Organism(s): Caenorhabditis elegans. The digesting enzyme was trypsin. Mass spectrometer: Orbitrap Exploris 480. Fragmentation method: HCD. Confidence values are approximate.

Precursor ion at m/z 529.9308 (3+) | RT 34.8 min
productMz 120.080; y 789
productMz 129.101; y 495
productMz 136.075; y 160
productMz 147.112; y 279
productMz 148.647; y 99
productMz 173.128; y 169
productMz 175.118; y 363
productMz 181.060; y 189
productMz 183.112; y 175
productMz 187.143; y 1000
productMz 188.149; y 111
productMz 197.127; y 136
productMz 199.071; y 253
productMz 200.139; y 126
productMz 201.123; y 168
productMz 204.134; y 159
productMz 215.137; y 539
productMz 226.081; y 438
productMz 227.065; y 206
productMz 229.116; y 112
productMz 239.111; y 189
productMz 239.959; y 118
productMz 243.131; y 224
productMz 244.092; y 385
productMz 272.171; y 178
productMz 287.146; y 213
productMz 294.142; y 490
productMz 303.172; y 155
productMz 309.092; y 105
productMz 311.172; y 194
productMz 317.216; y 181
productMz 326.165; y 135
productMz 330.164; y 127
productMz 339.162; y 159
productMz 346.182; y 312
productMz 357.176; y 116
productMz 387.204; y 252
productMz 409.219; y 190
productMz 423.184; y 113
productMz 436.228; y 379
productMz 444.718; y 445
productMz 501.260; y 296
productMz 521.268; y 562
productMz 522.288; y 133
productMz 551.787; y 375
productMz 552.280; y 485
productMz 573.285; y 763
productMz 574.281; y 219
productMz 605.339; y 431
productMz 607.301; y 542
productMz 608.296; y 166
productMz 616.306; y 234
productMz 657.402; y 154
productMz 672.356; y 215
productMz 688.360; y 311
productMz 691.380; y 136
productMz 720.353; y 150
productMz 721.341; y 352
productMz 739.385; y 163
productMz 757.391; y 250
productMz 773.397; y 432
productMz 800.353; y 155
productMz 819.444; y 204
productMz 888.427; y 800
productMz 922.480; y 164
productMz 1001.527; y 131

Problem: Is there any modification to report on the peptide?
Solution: None to report.

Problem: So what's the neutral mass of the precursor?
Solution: M = (m/z − 1.00728) × 3 = 1586.771 Da.

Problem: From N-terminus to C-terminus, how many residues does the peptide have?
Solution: It contains 13 residues.

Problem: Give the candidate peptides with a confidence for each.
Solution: ENLETLDTVHNFR
Conf.: 0.99

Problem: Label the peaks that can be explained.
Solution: immonium F (120.080), int. TV-28 (173.128), y1 (175.118), int. TV-18 (183.112), int. TL-28 (187.143), int. TL-18 (197.127), int. TV (201.123), int. TL (215.137), b2-18 (226.081), b2-17 (227.065), int. LD (229.116), int. LE (243.131), b2 (244.092), y4^2+ (287.146), int. TLD (330.164), b3-18 (339.162), b3 (357.176), y6^2+ (387.204), y3 (436.228), y7^2+ (444.718), y8^2+ (501.260), y9^2+ (551.787), y4 (573.285), y10-18^2+ (607.301), y10^2+ (616.306), y5 (672.356), y6 (773.397), y7 (888.427)

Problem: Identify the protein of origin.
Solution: Zinc transporter ZIP3 (zipt-2.4, P91348), residues 77 to 89.

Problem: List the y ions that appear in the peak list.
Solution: y1, y3, y4, y5, y6, y7, y8, y9 and y10.

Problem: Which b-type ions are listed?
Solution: b2 and b3.